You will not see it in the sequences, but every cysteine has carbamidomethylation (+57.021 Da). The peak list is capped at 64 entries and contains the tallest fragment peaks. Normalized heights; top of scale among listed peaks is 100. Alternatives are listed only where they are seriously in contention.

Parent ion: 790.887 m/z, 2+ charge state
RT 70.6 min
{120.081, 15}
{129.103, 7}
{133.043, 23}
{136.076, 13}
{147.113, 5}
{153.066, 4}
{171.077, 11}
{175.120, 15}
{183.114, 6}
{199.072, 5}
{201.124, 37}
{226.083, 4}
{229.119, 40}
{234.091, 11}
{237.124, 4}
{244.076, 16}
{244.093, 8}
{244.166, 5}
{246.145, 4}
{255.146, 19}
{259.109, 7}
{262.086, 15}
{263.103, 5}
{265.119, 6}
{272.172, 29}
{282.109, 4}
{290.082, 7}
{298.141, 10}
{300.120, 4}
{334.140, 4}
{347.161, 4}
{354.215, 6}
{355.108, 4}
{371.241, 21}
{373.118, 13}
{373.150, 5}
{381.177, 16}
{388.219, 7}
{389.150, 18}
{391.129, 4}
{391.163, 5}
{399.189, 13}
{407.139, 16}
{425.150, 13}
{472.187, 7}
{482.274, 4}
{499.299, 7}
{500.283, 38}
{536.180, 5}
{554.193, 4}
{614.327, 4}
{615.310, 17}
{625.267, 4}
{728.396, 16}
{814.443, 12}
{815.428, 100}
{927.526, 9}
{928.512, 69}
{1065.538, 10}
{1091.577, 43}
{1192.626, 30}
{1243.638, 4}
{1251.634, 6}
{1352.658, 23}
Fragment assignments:
y(1) +R 175.120
y(2) +P 272.172
y(3) +V 371.241
y(4) +Q[Deamidated] 500.283
y(5) +D 615.310
y(6) +I 728.396
y(7) +S 815.428
y(8) +I 928.512
y(9) +Y 1091.577
y(10) +T 1192.626
y(11) +C 1352.658
b(2) +VE 229.119
b(3) +C 389.150
y(2)-NH3 255.146
y(3)-NH3 354.215
y(4)-H2O 482.274
b(4)-H2O 472.187
a(2) 201.124
internal CT-CO 234.091
internal TY-CO 237.124
internal CT-H2O 244.076
internal CT 262.086
internal TY 265.119
internal EC 290.082
internal ECT-H2O 373.118
internal ECT 391.129
internal CTY-H2O 407.139
internal CTY 425.150
internal ECTY 554.193
immonium C(cam) 133.043
immonium Y 136.076
Proposed sequence: VECTYISIDQ[Deamidated]VPR (almost certain, 99%)
Share of listed intensity explained: 75% | Source protein: Secernin-1 (SCRN1, Q12765) | Protein's organism: Homo sapiens | Observed mass: 1579.759 Da | Order not fixed by the main ion series: V1-E2

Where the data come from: Species sampled: Homo sapiens. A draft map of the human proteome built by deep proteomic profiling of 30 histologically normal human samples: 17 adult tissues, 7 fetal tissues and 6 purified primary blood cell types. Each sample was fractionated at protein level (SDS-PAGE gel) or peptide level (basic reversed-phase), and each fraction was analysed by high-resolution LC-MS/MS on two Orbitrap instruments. Digested with trypsin. The technique used to fragment the peptides was HCD.